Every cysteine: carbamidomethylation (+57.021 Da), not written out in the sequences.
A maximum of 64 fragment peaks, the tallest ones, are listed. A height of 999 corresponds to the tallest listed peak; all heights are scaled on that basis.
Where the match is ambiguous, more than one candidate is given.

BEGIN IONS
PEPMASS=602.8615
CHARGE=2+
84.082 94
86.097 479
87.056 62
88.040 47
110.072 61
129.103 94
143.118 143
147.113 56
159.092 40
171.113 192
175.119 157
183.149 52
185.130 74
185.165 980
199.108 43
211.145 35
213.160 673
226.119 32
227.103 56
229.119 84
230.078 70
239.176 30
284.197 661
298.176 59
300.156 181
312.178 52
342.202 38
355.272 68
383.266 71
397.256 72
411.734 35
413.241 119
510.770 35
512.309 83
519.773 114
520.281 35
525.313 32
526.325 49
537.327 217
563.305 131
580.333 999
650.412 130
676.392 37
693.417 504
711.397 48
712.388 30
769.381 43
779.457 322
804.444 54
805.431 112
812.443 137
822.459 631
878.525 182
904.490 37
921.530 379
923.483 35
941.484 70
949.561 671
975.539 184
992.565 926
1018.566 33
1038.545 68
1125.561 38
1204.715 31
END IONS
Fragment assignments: 175.119 is y1; 312.178 is y2; 580.333 is y4; 693.417 is y5; 822.459 is y6; 411.734 is y6++; 921.530 is y7; 992.565 is y8; 213.160 is b2; 284.197 is b3; 383.266 is b4; 512.309 is b5; 563.305 is y4-NH3; 676.392 is y5-NH3; 804.444 is y6-H2O; 805.431 is y6-NH3; 975.539 is y8-NH3; 185.165 is a2; 355.272 is a4; 1204.715 is prec; 143.118 is int. AV-CO; 171.113 is int. AV; 183.149 is int. LP-CO; 185.130 is int. IA; 211.145 is int. LP; 229.119 is int. VE; 300.156 is int. AVE; 342.202 is int. VEL; 413.241 is int. IAVE; 86.097 is Imm-L/I; 110.072 is Imm-H
Peptide matches:
#1 VIAVELPK[Carbamyl]HR - highly likely, 90%
Molecular formula: C54H93N17O14
Theoretical neutral mass: 1203.7088 Da
Precursor error: -0.3 ppm
Bonds covered: 7 of 9

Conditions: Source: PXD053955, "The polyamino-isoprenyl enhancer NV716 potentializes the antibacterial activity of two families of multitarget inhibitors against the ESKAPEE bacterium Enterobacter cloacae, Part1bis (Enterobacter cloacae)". The sample analysed here came from Enterobacter cloacae. The sample: strain: ATCC 23355; material: cell lysate; extract: streptavidin enrichment of click-labelled proteins. Digest: trypsin. Analysis was carried out on Q Exactive Plus. Note that fragments of known charge are reported as if singly charged.